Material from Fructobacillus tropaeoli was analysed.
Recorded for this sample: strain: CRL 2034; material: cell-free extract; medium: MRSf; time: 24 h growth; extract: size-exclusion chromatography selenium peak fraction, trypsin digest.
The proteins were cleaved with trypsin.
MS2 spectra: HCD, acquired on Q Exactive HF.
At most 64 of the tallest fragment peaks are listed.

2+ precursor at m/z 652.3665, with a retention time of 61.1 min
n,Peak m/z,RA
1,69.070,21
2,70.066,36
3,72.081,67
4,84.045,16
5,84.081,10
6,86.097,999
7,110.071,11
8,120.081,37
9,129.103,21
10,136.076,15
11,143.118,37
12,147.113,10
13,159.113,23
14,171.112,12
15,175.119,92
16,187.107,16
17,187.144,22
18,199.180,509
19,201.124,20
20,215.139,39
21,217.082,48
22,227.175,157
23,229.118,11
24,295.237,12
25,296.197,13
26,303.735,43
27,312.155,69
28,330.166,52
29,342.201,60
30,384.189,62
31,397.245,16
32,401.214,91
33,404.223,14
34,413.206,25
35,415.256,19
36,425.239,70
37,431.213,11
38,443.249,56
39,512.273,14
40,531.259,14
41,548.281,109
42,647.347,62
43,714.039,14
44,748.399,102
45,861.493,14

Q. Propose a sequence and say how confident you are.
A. IIDTLTVFPER
Posterior probability: 99%
Other possibilities: none in contention

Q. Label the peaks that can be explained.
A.
70.066	immonium P
72.081	immonium V
84.045	immonium E-H2O
86.097	immonium L/I
120.081	immonium F
175.119	y1
187.144	int. TL-CO
199.180	a2
201.124	int. TV
215.139	int. TL
217.082	int. DT
227.175	b2
229.118	int. ID
312.155	int. IDT-H2O
330.166	int. IDT
342.201	b3
384.189	y3-NH3
401.214	y3
415.256	a4
425.239	b4-H2O
431.213	int. DTLT
443.249	b4
531.259	y4-NH3
548.281	y4
647.347	y5
748.399	y6